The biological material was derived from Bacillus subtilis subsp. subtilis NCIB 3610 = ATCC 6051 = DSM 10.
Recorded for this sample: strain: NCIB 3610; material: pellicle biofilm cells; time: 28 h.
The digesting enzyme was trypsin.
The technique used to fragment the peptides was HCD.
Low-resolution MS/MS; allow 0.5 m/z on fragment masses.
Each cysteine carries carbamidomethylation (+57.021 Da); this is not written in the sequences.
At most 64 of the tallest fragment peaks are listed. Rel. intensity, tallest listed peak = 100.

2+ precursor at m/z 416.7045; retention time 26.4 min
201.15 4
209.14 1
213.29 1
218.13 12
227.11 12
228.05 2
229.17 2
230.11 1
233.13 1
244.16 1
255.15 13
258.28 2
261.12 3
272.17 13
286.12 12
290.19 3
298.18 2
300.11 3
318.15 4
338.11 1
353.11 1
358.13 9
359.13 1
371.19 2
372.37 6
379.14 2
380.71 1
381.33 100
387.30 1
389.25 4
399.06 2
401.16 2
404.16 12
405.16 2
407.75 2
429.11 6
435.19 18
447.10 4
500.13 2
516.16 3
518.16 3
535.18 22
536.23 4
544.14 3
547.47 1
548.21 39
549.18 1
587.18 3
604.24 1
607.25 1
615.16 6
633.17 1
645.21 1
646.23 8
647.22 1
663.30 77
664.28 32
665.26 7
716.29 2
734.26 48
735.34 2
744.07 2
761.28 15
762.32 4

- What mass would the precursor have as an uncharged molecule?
  Take the m/z, subtract 1.00728, multiply what remains by 2, and you get 831.394 Da.

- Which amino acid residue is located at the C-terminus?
  K, that is, lysine.

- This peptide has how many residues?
  The peptide is 7 residues long.

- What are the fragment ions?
  y6(2+) at 381.33; y5 at 664.28; y4 at 535.18; y6 at 761.28; y3 at 404.16; y2 at 218.13; y5-H2O at 646.23; y5 M+1 at 665.26; b5 at 615.16; b4 at 429.11; y2-NH3 at 201.15; y6 M+1 at 762.32; y4 M+1 at 536.23; a5 at 587.18; y4-NH3 at 518.16; y3 M+1 at 405.16; b3 at 298.18; a4 at 401.16

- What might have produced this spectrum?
  APEMWAK
How sure: very strong

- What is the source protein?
  Major intracellular serine protease (isp, P11018), residues 31 to 37.

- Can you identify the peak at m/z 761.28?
  The signal at m/z 761.28 is annotated y6: the last 6 residues (PEMWAK), charge 1+.